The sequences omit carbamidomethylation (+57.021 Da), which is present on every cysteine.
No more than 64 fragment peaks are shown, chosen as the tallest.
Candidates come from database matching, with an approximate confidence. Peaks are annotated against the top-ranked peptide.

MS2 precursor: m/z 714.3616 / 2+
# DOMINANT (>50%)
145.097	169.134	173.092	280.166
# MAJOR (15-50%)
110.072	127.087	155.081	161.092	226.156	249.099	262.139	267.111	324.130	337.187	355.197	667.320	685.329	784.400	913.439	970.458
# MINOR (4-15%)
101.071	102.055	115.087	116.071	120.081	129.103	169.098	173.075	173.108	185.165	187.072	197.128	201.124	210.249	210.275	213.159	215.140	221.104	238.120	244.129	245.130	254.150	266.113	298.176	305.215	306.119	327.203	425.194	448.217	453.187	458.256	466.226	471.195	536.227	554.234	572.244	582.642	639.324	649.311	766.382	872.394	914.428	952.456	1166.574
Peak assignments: 161.09 y2 | 262.14 y3 | 458.26 y5 | 267.11 b2 | 324.13 b3 | 471.20 b4 | 572.24 b5 | 685.33 b6 | 784.40 b7 | 913.44 b8 | 970.46 b9 | 1166.57 b11 | 244.13 y3-H2O | 249.10 b2-H2O | 306.12 b3-H2O | 453.19 b4-H2O | 554.23 b5-H2O | 667.32 b6-H2O | 766.38 b7-H2O | 448.22 b8-H2O^2 | 952.46 b9-H2O | 102.06 a1 | 254.15 GPV internal | 280.17 PVT-H2O internal | 298.18 PVT internal | 355.20 GPVT internal | 110.07 H immonium | 120.08 F immonium
Suggested sequence: EHGFTLVEGPVTAA
Reliability: very strong, 99%
Chemical formula: C64H98N16O21; Theoretical neutral mass: 1426.7092 Da; Precursor error: -0.4 ppm; Neutral mass: 1426.709 Da; Order not fixed by the main ion series: E1-H2, P10-V11

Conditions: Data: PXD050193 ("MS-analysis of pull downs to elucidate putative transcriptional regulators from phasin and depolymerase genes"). The sample derives from Cupriavidus necator H16. Recorded for this sample: strain: Re2058/pCB113 (derived from H16); material: promoter pull-down eluate from crude protein extract; medium: mineral salts medium with canola oil and urea; treatment: promoter DNA pull-down. Enzyme: trypsin. Acquired on Q Exactive HF. Fragment peaks have been charge-reduced to 1+ wherever their charge could be determined.